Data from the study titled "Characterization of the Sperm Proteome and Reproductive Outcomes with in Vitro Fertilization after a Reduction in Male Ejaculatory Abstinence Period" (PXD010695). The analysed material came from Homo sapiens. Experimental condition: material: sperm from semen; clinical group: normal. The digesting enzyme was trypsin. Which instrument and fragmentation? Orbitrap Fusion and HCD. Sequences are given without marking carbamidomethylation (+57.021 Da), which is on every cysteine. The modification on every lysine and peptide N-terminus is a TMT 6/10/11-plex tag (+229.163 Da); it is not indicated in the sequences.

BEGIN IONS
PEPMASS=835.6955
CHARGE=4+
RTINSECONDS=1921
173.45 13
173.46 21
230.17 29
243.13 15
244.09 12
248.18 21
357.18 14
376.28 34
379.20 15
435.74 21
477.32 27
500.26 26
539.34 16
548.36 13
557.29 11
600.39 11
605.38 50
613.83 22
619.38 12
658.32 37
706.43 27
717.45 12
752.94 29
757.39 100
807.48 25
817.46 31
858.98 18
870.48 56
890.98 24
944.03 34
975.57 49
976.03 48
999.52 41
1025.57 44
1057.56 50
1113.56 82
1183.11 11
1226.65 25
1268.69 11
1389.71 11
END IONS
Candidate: SPDEVLENIYGLM(ox)EGKDPATTGATK, probability 99%
Monoisotopic mass: 3338.7524 Da | Error: +0.1 ppm | Source protein: Tubulin polymerization-promoting protein family member 2 (TPPP2, P59282) | Organism: Homo sapiens | Neutral mass: 3338.753 Da | Residues whose order the peaks leave open: S1-E4, G11-L12, G15-D17, P18-A19
Fragment matches:
* 376.28 = y1
* 477.32 = y2
* 548.36 = y3
* 605.38 = y4
* 706.43 = y5
* 807.48 = y6
* 975.57 = y8
* 752.94 = y11 2+
* 817.46 = y12 2+
* 890.98 = y13 2+
* 976.03 = y15 2+
* 1057.56 = y16 2+
* 658.32 = b4
* 757.39 = b5
* 870.48 = b6
* 999.52 = b7
* 1113.56 = b8
* 1226.65 = b9
* 1389.71 = b10
* 1183.11 = b17 2+
* 858.98 = y13-CH4SO 2+
* 944.03 = y15-CH4SO 2+
* 1025.57 = y16-CH4SO 2+
* 243.13 = internal LE
* 244.09 = internal EN
* 357.18 = internal LEN
* 230.17 = whole tag